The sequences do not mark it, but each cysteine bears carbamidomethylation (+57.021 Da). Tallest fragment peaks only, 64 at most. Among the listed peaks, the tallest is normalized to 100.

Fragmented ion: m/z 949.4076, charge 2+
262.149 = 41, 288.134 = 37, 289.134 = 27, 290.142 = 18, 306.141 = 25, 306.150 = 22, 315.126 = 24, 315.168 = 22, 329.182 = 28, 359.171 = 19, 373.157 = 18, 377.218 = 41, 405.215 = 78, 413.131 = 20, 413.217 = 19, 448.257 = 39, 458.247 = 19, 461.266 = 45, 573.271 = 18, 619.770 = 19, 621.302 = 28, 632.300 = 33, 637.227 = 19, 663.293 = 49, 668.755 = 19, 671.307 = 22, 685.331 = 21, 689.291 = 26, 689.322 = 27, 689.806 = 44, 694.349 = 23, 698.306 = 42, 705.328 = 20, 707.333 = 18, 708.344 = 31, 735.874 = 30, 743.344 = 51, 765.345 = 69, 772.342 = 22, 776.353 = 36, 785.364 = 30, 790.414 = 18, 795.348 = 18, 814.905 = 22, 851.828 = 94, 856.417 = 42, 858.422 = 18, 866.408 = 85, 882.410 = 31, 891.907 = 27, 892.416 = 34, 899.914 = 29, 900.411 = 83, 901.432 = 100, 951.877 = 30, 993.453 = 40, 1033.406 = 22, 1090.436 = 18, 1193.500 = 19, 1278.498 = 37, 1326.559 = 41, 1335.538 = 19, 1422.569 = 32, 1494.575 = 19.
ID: FTGVASGSTGS(+79.97)TGSCSVGAK (95%)
Elemental formula: C73H121N22O33PS | Theoretical neutral mass: 1896.7925 Da | Explained intensity: 40% | Bond coverage: 13 of 19 | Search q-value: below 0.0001 | From protein: Serine/threonine-protein kinase tousled-like 1 (TLK1, Q9UKI8) | Residues: 67-86 | Taxon: Homo sapiens | Observed mass: 1896.801 Da | Order taken from the database: F1-G3, S16-K20
Peak assignments: 288.134 [b3-H2O+] | 306.141 [b3+] | 315.168 [int. GVAS] | 329.182 [int. TGVA] | 377.218 [a4+] | 405.215 [b4+] | 458.247 [b5-H2O+] | 461.266 [y5+] | 621.302 [y6+] | 689.322 [b8-H2O+] | 698.306 [y16-H3PO4++] | 707.333 [b8+] | 708.344 [y7+] | 765.345 [y8+] | 776.353 [y18-H3PO4++] | 866.408 [y9+] | 900.411 [parent-H3PO4++] | 1033.406 [y10+] | 1090.436 [y11+] | 1278.498 [y13+] | 1335.538 [y14+] | 1422.569 [y15+]

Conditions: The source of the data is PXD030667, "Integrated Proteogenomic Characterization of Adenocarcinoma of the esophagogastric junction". The analysed material came from Homo sapiens. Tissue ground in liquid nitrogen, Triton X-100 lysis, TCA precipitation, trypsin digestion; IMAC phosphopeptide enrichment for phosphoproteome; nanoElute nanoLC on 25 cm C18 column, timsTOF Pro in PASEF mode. Digested with trypsin.